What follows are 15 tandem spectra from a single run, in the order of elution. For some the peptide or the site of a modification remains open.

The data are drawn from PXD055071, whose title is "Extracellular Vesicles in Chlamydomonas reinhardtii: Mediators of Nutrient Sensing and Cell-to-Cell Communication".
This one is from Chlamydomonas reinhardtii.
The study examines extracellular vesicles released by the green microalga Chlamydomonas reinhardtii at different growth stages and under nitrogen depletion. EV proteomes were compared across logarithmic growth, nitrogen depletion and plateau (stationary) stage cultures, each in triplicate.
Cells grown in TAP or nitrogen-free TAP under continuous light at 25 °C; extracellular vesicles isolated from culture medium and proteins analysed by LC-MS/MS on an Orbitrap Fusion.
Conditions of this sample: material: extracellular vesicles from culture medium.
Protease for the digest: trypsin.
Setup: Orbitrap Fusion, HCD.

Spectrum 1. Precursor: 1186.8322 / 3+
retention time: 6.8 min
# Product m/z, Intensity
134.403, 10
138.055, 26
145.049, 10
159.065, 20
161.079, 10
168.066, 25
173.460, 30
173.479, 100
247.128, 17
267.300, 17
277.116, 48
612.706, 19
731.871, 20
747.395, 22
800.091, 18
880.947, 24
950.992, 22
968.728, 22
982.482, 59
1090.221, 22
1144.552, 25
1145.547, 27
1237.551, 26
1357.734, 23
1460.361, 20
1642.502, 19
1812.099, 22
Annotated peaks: -
Possible peptides: unidentified
Precursor neutral mass: 3557.475 Da

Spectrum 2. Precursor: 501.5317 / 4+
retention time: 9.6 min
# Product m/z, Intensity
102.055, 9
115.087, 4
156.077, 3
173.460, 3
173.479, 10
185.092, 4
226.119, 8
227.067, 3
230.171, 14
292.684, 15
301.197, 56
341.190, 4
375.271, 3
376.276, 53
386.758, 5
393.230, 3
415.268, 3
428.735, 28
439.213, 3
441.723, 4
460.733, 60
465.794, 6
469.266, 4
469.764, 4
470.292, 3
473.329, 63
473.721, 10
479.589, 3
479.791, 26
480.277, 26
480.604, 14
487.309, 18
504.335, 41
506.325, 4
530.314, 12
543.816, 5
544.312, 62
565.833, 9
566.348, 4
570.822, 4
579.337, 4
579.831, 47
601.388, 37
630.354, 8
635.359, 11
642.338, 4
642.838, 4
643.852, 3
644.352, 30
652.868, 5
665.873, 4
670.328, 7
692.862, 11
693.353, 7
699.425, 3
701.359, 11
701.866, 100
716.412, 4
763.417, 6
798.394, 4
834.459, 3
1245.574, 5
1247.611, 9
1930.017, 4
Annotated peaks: y(1) 376.276, y(2) 504.335, y(3) 601.388, y(3)(2+) 301.197, y(4) 716.412, b(3)(2+) 386.758, b(4)(2+) 415.268, b(5)(2+) 479.791, b(6)(2+) 544.312, b(7)(2+) 579.831, b(8)(2+) 644.352, b(9)(2+) 701.866, y(2)-NH3 487.309, y(3)-NH3(2+) 292.684, b(7)-H2O(2+) 570.822, b(9)-H2O(2+) 692.862, b(9)-NH3(2+) 693.353, PQ internal 226.119, immonium E 102.055, whole tag 230.171
Possible peptides:
1. [TMT6plex]-K[TMT6plex]NAGEEAEDPQK[TMT6plex] [99%]
PTMs: a TMT 6/10/11-plex tag on the N-terminus, a TMT 6/10/11-plex tag on K1 and a TMT 6/10/11-plex tag on K12 | Molecular formula: C77[13C]12H146N19[15N]3O29 | Monoisotopic mass: 2002.0940 Da | Cleavages seen: 9 of 11 | Protein: Polycystin cation channel PKD1/PKD2 domain-containing protein (CHLRE_17g715300v5, A0A2K3CPX6) | Precursor neutral mass: 2002.098 Da

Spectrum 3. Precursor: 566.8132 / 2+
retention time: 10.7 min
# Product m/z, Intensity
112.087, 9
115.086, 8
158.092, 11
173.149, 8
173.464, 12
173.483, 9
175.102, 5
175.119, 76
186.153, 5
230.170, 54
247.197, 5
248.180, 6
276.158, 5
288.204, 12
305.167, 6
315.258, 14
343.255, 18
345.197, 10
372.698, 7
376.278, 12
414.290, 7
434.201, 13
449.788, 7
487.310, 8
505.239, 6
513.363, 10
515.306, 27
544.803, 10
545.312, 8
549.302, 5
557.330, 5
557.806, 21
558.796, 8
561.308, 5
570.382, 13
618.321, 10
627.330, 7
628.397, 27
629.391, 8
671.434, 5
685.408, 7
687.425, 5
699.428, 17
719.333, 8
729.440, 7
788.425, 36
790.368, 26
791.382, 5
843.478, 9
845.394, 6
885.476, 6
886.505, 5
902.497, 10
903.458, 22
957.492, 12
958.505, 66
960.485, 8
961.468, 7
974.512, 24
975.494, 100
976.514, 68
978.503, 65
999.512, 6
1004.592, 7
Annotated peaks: y(1) 175.119, y(4) 505.239, y(5) 618.321, y(7) 788.425, b(1) 345.197, b(3) 515.306, b(5) 729.440, b(6) 843.478, b(7) 958.505, y(1)-NH3 158.092, a(3) 487.310, p-H2O(2+) 557.806, immonium R-NH3 112.087, whole tag 230.170
Possible peptides:
1. [TMT6plex]-DGIITNDR [80%]
Precursor neutral mass: 1131.612 Da

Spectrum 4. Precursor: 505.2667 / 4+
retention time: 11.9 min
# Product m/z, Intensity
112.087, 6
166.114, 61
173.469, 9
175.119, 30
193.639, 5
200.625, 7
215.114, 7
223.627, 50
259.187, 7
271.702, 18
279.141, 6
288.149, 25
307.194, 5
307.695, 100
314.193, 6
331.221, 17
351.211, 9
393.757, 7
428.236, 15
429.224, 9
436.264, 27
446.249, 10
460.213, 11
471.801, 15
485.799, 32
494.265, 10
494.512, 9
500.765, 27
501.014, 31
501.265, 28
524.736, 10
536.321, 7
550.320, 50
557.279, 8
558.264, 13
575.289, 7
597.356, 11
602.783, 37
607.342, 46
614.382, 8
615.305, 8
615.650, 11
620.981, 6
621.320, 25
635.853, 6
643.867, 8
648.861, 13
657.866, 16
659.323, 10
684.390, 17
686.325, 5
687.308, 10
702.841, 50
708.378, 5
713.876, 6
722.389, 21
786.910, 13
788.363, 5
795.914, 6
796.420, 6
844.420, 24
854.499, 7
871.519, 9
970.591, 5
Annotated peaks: -
Possible peptides: no reliable match
Precursor neutral mass: 2017.038 Da

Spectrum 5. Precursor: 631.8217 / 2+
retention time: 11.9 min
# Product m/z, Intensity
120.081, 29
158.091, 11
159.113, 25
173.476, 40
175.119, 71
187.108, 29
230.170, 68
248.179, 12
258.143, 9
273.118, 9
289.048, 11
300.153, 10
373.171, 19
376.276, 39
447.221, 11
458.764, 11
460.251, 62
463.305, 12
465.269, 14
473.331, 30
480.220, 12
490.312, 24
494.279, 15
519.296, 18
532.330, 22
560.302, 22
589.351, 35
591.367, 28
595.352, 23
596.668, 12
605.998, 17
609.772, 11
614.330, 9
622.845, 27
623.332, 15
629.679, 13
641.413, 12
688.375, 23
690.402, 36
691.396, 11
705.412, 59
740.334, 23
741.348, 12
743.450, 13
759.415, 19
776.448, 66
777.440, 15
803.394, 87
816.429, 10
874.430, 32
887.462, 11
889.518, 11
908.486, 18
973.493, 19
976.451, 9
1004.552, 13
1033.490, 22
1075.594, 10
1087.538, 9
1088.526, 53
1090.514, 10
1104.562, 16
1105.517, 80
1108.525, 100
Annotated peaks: y(1) 175.119, y(4) 460.251, y(7) 816.429, y(8) 976.451, b(2) 447.221, b(3) 560.302, b(5) 803.394, b(6) 874.430, b(7) 973.493, b(8) 1088.526, y(1)-NH3 158.091, y(2)-NH3 273.118, y(8)-NH3(2+) 480.220, whole tag 230.170
Possible peptides:
1. [TMT6plex]-GC[Carbamidomethyl]LQDAVDR [98%]
PTMs: a TMT 6/10/11-plex tag on the N-terminus and carbamidomethylation on C2 | Molecular formula: C48[13C]4H88N15[15N]O18S | Monoisotopic mass: 1261.6288 Da | Cleavages seen: 7 of 8 | Protein: Protein kinase domain-containing protein (CHLRE_10g436100v5, A0A2K3DA80) | Precursor neutral mass: 1261.629 Da

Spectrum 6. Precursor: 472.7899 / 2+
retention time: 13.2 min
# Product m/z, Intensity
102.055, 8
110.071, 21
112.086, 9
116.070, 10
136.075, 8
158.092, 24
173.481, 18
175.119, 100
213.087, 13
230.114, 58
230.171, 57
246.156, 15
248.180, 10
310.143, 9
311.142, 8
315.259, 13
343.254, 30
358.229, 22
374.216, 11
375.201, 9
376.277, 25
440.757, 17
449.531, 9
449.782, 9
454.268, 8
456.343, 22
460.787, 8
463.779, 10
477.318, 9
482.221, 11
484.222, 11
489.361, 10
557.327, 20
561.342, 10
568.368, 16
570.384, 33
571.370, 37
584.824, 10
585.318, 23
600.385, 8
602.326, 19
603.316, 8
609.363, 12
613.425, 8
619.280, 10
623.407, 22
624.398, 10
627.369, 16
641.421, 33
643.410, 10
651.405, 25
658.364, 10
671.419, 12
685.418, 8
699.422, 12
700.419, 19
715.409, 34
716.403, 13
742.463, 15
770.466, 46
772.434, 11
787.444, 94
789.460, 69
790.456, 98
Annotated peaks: y(1) 175.119, y(2) 246.156, y(4) 374.216, y(6) 602.326, b(1) 343.254, b(2) 456.343, b(3) 571.370, b(5) 699.422, b(6) 770.466, y(1)-NH3 158.092, b(4)-H2O 624.398, a(1) 315.259, a(6) 742.463, p-H2O(2+) 463.779, immonium R-NH3 112.086, whole tag 230.171
Possible peptides:
1. [TMT6plex]-LIDAGAR [25%]
2. [TMT6plex]-LLDAGAR [25%]
Precursor neutral mass: 943.565 Da

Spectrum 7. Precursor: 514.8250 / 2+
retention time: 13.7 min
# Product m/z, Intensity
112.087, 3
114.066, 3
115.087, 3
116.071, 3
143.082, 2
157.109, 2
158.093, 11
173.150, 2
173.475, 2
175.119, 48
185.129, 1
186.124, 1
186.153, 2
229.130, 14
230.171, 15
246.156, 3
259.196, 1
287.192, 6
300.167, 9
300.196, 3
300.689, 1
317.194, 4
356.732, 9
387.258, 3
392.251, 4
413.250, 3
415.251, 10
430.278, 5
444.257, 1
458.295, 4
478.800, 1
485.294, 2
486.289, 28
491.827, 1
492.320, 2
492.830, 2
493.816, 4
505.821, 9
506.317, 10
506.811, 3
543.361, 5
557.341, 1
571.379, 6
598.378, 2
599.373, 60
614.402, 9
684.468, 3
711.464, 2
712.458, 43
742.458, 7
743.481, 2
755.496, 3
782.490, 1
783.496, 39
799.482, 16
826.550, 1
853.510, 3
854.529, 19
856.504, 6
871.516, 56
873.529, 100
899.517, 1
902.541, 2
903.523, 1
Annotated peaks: y(1) 175.119, y(2) 246.156, y(3) 317.194, y(4) 430.278, y(5) 543.361, y(6) 614.402, y(7) 742.458, b(1) 287.192, b(2) 415.251, b(3) 486.289, b(4) 599.373, b(5) 712.458, b(6) 783.496, b(7) 854.529, y(1)-H2O 157.109, y(1)-NH3 158.093, y(2)-NH3 229.130, y(3)-NH3 300.167, y(4)-NH3 413.250, a(1) 259.196, a(2) 387.258, a(3) 458.295, a(4) 571.379, a(6) 755.496, p-H2O(2+) 505.821, p-NH3(2+) 506.317, AA-CO internal 115.087, AA internal 143.082, AL internal 185.129, immonium R-NH3 112.087, whole tag 230.171
Possible peptides:
1. [TMT6plex]-GQALLAAR [98%]
PTMs: a TMT 6/10/11-plex tag on the N-terminus | Molecular formula: C42[13C]4H82N13[15N]O12 | Monoisotopic mass: 1027.6341 Da | Cleavages seen: 7 of 7 | Protein: Polycystin cation channel PKD1/PKD2 domain-containing protein (CHLRE_13g569550v5, A0A2K3CZJ6) | Precursor neutral mass: 1027.635 Da

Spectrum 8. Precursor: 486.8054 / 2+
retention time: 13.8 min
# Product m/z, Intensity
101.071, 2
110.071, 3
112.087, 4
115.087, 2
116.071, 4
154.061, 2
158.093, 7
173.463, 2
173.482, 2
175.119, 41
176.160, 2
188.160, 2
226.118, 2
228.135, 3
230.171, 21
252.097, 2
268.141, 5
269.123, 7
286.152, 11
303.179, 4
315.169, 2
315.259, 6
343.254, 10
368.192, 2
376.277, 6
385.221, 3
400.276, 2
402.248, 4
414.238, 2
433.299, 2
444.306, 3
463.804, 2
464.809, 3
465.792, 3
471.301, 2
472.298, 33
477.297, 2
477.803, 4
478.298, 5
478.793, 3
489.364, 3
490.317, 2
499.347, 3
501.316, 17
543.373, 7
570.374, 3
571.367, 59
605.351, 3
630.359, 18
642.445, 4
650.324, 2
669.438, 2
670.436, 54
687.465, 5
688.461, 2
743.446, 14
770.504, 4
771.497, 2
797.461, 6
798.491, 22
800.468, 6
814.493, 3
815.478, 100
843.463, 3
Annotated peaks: y(1) 175.119, y(3) 303.179, y(4) 402.248, y(5) 501.316, y(6) 630.359, b(1) 343.254, b(2) 472.298, b(3) 571.367, b(4) 670.436, b(6) 798.491, y(1)-NH3 158.093, y(3)-NH3 286.152, y(4)-NH3 385.221, a(1) 315.259, a(2) 444.306, a(3) 543.373, a(4) 642.445, a(6) 770.504, p-H2O(2+) 477.803, p-NH3(2+) 478.298, VGA internal 228.135, immonium R-NH3 112.087, whole tag 230.171
Possible peptides:
1. [TMT6plex]-LEVVGAR [70%]
Precursor neutral mass: 971.596 Da

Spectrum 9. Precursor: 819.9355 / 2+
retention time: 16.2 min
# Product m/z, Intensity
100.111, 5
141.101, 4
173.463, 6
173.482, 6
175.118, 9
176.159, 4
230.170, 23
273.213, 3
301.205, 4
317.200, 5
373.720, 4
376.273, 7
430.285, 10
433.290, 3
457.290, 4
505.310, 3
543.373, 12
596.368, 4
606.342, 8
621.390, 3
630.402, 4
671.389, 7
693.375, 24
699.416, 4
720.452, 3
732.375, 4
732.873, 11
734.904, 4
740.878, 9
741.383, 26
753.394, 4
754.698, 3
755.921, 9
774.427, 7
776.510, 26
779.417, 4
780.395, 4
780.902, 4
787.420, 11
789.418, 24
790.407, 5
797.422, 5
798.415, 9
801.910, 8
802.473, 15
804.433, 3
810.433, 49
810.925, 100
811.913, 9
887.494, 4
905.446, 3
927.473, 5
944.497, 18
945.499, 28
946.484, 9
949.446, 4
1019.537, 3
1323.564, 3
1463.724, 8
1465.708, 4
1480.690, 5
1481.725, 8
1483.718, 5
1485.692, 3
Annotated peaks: -
Possible peptides: unidentified
Precursor neutral mass: 1637.856 Da

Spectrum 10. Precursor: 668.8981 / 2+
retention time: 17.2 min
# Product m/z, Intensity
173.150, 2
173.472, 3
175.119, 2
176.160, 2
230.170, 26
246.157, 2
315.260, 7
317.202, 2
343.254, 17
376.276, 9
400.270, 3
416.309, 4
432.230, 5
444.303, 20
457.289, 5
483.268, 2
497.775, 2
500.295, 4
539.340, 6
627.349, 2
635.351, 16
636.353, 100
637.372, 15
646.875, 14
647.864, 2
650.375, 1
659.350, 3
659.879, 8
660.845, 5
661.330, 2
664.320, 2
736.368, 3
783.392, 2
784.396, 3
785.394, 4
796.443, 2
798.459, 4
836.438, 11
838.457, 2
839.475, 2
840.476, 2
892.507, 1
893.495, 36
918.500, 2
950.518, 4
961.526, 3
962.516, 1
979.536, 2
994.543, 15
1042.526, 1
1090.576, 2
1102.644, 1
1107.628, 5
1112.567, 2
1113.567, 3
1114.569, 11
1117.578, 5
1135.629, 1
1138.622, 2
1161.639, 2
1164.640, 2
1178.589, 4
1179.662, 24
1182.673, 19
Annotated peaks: y(1) 376.276, y(2) 539.340, y(4) 796.443, y(5) 893.495, y(6) 994.543, y(6)(2+) 497.775, b(1) 343.254, b(2) 444.303, b(5) 798.459, b(6) 961.526, y(3)-NH3 650.375, a(1) 315.260, a(2) 416.309, whole tag 230.170
Possible peptides:
1. [TMT6plex]-LTPEQYK[TMT6plex] [50%]
Precursor neutral mass: 1335.782 Da

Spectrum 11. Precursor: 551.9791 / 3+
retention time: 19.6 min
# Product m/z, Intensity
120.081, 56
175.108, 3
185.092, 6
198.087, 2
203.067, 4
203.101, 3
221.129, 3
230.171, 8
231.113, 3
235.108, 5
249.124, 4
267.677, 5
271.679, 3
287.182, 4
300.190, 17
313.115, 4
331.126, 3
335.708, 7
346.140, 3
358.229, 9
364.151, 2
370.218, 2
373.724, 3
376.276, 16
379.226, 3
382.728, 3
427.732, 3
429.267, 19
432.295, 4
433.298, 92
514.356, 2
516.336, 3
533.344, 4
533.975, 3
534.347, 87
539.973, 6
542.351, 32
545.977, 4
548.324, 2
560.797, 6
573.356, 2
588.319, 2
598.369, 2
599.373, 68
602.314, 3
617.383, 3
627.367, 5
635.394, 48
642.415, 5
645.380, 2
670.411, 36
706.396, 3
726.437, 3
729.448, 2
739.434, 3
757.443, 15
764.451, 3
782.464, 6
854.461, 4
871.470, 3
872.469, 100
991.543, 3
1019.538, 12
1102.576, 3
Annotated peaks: -
Possible peptides: no confident match
Precursor neutral mass: 1652.915 Da

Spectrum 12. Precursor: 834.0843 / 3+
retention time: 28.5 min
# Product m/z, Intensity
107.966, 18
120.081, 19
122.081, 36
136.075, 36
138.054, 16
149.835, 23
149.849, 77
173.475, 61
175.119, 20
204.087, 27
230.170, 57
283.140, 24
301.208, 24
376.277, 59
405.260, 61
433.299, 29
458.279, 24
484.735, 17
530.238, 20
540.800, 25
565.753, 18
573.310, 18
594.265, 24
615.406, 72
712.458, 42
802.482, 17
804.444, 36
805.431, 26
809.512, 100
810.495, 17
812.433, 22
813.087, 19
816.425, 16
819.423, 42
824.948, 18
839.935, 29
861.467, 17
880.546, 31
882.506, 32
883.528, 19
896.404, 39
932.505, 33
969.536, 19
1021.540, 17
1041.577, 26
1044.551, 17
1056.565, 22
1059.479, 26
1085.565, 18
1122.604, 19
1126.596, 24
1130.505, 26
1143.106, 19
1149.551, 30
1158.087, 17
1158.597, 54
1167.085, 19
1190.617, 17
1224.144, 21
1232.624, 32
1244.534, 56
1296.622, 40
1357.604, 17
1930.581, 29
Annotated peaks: -
Possible peptides: not identified
Precursor neutral mass: 2499.231 Da

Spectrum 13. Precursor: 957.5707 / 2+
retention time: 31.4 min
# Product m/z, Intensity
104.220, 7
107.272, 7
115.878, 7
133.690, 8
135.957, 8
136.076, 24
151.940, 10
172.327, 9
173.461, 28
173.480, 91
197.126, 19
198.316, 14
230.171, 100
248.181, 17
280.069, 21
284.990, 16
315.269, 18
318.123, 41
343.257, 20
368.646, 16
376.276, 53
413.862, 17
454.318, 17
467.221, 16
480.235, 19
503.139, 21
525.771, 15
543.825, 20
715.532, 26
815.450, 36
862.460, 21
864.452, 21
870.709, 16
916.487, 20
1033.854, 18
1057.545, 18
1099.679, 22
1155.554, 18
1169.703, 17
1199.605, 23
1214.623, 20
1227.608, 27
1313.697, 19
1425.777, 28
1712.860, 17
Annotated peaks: y(1) 376.276, y(4) 715.532, y(8) 1099.679, b(1) 343.257, b(5) 815.450, b(6) 916.487, b(9) 1199.605, b(11) 1425.777, whole tag 230.171
Possible peptides:
1. [TMT6plex]-IQQTDTPADLLLK[TMT6plex] [75%]
Precursor neutral mass: 1913.127 Da

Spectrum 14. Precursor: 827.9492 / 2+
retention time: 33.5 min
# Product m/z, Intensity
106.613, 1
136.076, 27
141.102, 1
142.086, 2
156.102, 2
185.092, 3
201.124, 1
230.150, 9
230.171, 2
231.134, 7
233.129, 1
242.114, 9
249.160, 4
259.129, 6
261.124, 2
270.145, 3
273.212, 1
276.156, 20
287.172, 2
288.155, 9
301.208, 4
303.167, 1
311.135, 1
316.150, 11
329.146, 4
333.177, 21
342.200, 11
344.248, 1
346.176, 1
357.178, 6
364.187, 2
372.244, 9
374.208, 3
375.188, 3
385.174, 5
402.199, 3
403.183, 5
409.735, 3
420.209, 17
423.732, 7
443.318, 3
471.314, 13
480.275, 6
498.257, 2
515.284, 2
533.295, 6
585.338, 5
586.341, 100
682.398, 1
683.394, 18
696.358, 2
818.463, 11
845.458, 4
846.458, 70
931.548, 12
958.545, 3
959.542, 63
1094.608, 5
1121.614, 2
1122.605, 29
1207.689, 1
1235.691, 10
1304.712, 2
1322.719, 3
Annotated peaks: -
Possible peptides: unidentified
Precursor neutral mass: 1653.884 Da

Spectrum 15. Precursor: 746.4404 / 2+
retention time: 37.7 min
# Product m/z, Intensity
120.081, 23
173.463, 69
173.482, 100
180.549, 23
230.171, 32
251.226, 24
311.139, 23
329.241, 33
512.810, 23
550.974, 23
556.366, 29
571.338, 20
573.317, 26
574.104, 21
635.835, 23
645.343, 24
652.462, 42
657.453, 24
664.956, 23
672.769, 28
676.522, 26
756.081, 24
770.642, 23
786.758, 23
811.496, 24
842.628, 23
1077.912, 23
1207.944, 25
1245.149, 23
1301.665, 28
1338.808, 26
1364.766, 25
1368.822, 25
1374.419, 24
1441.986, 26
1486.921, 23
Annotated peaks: -
Possible peptides: unassigned
Precursor neutral mass: 1490.866 Da